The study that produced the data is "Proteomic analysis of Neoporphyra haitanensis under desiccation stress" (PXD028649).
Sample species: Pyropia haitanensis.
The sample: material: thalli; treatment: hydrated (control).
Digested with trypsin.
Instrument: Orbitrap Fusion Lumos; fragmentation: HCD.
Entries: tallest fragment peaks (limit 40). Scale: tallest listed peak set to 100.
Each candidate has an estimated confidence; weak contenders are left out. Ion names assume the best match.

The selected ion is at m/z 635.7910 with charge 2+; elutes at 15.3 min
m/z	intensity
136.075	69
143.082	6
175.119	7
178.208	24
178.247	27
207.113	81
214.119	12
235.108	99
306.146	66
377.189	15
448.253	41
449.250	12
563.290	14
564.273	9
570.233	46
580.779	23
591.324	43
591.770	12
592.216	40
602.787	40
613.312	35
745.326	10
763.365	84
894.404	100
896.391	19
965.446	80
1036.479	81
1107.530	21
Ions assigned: [(136.075, "imm. Y"), (143.082, "int(AA)"), (175.119, "y1"), (207.113, "a2"), (214.119, "int(AAA)"), (235.108, "b2"), (306.146, "b3"), (377.189, "b4"), (448.253, "y4"), (563.290, "y5"), (763.365, "y7"), (894.404, "y8"), (965.446, "y9"), (1036.479, "y10"), (1107.530, "y11")]
First choice: YAAAMEADSVSR
Match probability: 99%
Modifications: none
Calculated monoisotopic mass: 1269.5660 Da
Share of listed intensity explained: 70%
Backbone bonds with an ion: 8 of 11
Protein match: Uncharacterized protein (I4F81_004754, A0ACC3BWU8)
Residues: 606-617
Neutral mass: 1269.567 Da